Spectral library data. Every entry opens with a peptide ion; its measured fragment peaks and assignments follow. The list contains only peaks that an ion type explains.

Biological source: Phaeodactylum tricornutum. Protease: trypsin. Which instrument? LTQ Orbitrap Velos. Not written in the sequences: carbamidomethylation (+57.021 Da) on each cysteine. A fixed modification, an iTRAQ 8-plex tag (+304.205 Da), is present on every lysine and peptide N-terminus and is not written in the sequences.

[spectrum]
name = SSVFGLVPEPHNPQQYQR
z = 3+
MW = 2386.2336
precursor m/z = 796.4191
110.071;92 immonium H | 175.119;173 y1 | 207.124;141 internal PH-CO | 227.103;182 internal PE | 235.119;371 internal PH | 252.107;51 internal HN | 349.162;196 internal PHN | 392.245;83 b1 | 466.241;52 y3 | 479.273;140 b2
535.761;139 y8++ | 550.347;72 a3 | 560.333;55 b3-H2O | 575.258;84 internal PEPHN | 578.343;281 b3 | 584.286;781 y9++ | 639.800;65 y10-H2O++ | 697.335;414 y11++ | 725.410;144 b4 | 727.897;75 b11++
746.864;52 y12++ | 747.364;55 y12++ M+1 | 782.431;999 b5 | 784.922;53 b12++ | 819.410;962 y6 | 867.522;201 a6 | 895.515;984 b6 | 933.454;557 y7 | 966.588;48 a7 | 994.584;723 b7
1070.507;130 y8 | 1167.565;521 y9 | 1220.682;224 b9 | 1296.603;102 y10 | 1376.646;98 y11-NH3 | 1393.660;874 y11 | 1492.735;47 y12
Match probability: 99%